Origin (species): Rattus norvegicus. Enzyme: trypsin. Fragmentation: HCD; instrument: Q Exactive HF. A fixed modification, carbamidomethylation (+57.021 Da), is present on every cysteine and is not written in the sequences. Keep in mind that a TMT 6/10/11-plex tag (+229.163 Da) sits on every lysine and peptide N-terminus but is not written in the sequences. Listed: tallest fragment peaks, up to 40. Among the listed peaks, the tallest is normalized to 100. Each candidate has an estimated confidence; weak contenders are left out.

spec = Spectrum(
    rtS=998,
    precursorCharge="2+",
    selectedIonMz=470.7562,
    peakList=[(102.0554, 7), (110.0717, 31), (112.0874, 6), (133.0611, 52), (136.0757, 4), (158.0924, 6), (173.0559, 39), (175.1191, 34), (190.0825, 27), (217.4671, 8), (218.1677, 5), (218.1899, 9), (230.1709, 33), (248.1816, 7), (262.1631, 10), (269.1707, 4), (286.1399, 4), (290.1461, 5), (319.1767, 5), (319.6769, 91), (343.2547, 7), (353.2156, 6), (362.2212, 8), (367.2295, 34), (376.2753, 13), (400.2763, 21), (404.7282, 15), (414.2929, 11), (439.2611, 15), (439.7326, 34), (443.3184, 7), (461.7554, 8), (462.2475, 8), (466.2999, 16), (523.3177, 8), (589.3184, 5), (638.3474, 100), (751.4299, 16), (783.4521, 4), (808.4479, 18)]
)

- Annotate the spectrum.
  133.0611 y1
190.0825 y2
367.2295 b1
466.2999 b2
523.3177 b3
638.3474 b4
319.6769 b4 2+
751.4299 b5
808.4479 b6
404.7282 b6 2+
173.0559 y2-NH3
286.1399 y3-NH3
461.7554 precursor-H2O 2+
462.2475 precursor-NH3 2+
110.0717 Imm-H
230.1709 whole tag

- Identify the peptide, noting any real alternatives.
  HVGDLGN, near certain

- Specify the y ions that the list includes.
  y1 and y2.

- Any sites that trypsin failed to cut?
  No missed sites.

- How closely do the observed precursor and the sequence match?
  The computed m/z is 470.7561; the error is therefore +0.2 ppm.